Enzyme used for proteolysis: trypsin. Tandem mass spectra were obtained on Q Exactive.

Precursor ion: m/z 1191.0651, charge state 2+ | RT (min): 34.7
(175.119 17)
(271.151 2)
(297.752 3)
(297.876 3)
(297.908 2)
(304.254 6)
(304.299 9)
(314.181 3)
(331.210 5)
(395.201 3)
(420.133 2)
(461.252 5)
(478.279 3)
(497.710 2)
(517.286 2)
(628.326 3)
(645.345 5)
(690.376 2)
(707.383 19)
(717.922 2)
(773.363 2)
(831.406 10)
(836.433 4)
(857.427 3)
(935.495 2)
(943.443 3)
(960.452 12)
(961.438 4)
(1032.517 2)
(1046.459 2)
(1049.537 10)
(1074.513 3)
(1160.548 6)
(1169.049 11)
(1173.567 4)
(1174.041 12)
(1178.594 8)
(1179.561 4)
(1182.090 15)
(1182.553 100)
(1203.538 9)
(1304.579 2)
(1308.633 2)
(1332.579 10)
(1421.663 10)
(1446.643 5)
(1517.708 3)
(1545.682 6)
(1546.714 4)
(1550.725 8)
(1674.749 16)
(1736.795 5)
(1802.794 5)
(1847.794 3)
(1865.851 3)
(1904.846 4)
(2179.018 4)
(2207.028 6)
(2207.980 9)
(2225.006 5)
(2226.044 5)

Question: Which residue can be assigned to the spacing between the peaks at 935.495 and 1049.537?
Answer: Subtraction gives 114.042, which matches the residue mass of asparagine (N) (114.043).

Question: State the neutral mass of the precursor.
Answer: 2380.116 Da, i.e. (m/z − 1.00728) × 2.

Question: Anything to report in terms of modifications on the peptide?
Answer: No, none.

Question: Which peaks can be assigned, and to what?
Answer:
y1 175.12
b2 271.15
y3-NH3 314.18
y3 331.21
y4-NH3 461.25
y4 478.28
b4 517.29
b5-NH3 628.33
b5 645.35
y6 707.38
b13²⁺ 773.36
b7 831.41
y7 836.43
y8 935.50
b8-NH3 943.44
b8 960.45
y9-NH3 1032.52
y9 1049.54
b9 1074.51
y10 1178.59
prec-NH3²⁺ 1182.55
b10 1203.54
a11 1304.58
b11 1332.58
y12 1421.66
b12 1446.64
a13 1517.71
b13 1545.68
y13 1550.73
b14 1674.75
y15 1736.80
b15 1802.79
y16-NH3 1847.79
a19 2179.02
b19 2207.03
y19-NH3 2207.98
y19 2225.01

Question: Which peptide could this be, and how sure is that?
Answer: RNFVQGEENEENVEQTFGVR, firm, 99%